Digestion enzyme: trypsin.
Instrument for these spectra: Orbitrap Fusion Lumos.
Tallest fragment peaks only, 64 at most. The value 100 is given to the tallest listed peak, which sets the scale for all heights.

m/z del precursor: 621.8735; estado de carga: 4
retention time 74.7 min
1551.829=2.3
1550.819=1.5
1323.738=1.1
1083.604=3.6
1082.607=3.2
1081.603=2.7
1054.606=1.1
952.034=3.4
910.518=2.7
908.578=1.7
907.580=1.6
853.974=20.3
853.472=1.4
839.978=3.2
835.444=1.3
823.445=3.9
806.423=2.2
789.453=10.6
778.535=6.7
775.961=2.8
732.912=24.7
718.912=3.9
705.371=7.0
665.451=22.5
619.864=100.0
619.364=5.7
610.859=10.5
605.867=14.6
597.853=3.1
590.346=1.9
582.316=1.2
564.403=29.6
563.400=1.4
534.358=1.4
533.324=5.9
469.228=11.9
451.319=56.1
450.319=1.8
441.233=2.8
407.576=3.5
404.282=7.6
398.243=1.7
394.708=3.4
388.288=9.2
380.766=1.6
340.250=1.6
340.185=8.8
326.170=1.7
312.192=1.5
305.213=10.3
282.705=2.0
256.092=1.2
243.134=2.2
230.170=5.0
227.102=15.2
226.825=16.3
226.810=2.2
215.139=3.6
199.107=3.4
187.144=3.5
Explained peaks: 451.319 y1+; 564.403 y2+; 282.705 y2++; 665.451 y3+; 778.535 y4+; 907.580 y5+; 404.282 b1+; 533.324 b2+; 590.346 b3+; 705.371 b4+; 806.423 b5+; 619.864 b6++; 732.912 b8++; 789.453 b9++; 853.974 b10++; 910.518 b11++; 380.766 y4-H2O++; 610.859 b6-H2O++; 952.034 b12-H2O++; 187.144 internal-LT-CO; 199.107 internal-PE-CO; 215.139 internal-LT; 227.102 internal-PE; 243.134 internal-EL; 340.185 internal-PEL; 469.228 internal-PELE; 534.358 internal-TK[TMTpro]; 582.316 internal-PELEL; 305.213 whole tag; 908.578 y5+ isotope
First choice: [TMTpro]-VEGDTK[TMTpro]PELELTLK[TMTpro], very strong
Mods: a TMTpro tag on the N-terminus, a TMTpro tag on K6 and a TMTpro tag on K14
Precursor mass error: -0.8 ppm
Bonds covered: 12 of 13
Measured neutral mass: 2483.465 Da